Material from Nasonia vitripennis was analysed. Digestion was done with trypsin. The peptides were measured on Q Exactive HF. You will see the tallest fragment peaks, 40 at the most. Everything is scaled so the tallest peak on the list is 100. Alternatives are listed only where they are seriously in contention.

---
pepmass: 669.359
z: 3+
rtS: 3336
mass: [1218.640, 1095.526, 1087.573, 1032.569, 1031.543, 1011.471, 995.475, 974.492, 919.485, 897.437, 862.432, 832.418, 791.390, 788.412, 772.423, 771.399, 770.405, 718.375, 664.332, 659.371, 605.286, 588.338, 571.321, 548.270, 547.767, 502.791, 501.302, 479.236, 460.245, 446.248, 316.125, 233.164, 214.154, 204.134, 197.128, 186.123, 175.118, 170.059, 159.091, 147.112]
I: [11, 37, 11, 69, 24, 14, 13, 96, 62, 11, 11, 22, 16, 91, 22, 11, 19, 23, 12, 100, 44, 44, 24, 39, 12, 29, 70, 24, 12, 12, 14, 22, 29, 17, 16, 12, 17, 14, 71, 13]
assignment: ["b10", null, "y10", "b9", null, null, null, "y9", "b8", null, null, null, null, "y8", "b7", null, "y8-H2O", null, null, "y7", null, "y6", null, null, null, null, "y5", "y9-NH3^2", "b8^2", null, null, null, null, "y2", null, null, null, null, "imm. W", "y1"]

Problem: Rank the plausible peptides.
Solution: LKDKTGEFIWEASPSLGK
Match confidence: 99%
Lower-ranked matches: none
Probably mixed in: GKYSEVFEAYNITNNEK/3 at m/z 669.32, with 186.123 is b2; 605.286 is y5; 664.332 is b6; 718.375 is y6; 832.418 is y7; 995.475 is y8; 1011.471 is b9